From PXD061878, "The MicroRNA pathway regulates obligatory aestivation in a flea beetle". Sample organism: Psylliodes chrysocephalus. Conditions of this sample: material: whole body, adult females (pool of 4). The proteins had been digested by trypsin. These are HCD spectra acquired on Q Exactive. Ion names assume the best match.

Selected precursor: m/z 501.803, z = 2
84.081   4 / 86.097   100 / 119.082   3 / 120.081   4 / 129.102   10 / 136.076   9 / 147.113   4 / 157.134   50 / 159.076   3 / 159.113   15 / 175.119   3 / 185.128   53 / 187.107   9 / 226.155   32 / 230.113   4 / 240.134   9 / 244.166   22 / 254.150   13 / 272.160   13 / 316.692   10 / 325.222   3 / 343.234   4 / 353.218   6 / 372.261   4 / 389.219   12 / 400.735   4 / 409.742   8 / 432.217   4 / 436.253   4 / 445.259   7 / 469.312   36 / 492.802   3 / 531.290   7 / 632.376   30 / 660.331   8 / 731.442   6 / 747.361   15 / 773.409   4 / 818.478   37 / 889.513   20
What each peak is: 147.113 is y1 +K; 244.166 is y2 +P; 372.261 is y3 +K; 469.312 is y4 +P; 632.376 is y5 +Y; 316.692 is y5^2; 731.442 is y6 +V; 818.478 is y7 +S; 409.742 is y7^2; 889.513 is y8 +A; 445.259 is y8^2; 185.128 is b2 +IA; 272.160 is b3 +S; 129.102 is y1-H2O; 226.155 is y2-H2O; 400.735 is y7-H2O^2; 436.253 is y8-H2O^2; 254.150 is b3-H2O; 353.218 is b4-H2O; 157.134 is a2; 492.802 is parent-H2O^2; 159.076 is internal AS; 159.113 is internal SV-CO; 187.107 is internal SV; 389.219 is internal YPK; 84.081 is imm K-NH3; 86.097 is imm L/I; 136.076 is imm Y
Plausible peptides:
1. IASVYPKPK (0.99)
PTMs: none
Calculated monoisotopic mass: 1001.5910 Da
Explained intensity: 88%
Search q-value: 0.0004
Protein match: Malic enzyme (PSYICH_LOCUS2611, A0A9P0CCI7)
Protein positions: 562-570
Taxon: Psylliodes chrysocephalus
Neutral mass: 1001.591 Da
Probably mixed in: GSLSEVQER (2+), giving 175.119 is y1; 432.217 is y3; 531.290 is y4; 660.331 is y5; 747.361 is y6